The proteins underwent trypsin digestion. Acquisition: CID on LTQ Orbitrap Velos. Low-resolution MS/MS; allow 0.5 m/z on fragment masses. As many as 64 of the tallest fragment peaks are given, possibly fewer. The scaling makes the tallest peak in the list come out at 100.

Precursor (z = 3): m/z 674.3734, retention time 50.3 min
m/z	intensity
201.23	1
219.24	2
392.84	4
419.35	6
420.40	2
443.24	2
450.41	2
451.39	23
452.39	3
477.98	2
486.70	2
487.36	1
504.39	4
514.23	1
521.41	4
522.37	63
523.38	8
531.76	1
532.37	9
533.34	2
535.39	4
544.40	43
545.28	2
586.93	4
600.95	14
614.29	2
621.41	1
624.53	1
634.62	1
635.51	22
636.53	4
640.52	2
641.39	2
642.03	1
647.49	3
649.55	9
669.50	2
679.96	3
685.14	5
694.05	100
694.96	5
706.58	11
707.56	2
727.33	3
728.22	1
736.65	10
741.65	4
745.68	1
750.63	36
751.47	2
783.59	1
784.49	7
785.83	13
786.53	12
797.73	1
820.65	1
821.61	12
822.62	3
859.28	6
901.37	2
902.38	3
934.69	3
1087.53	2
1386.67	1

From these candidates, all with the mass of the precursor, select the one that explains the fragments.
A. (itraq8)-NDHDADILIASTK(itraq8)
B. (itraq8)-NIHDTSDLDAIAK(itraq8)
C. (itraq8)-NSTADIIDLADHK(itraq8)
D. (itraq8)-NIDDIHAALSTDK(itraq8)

Answer: B
Series b and y, matched ions: 5 for A, 21 for B, 4 for C and 8 for D.

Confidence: near certain, 99%
Matched peaks:
  451.39 y1
  522.37 y2
  635.51 y3
  706.58 y4
  821.61 y5
  934.69 y6
  419.35 b1
  532.37 b2
  669.50 b3
  784.49 b4
  392.84 b4 2+
  443.24 b5 2+
  544.40 b7 2+
  600.95 b8 2+
  694.05 b10 2+
  750.63 b11 2+
  785.83 b12 2+
  736.65 y11-H2O 2+
  649.55 b9-H2O 2+
  685.14 b10-H2O 2+
  741.65 b11-H2O 2+
  641.39 a3
  420.40 b1 isotope
  452.39 y1 isotope
  523.38 y2 isotope
  533.34 b2 isotope
  636.53 y3 isotope
  707.56 y4 isotope
  822.62 y5 isotope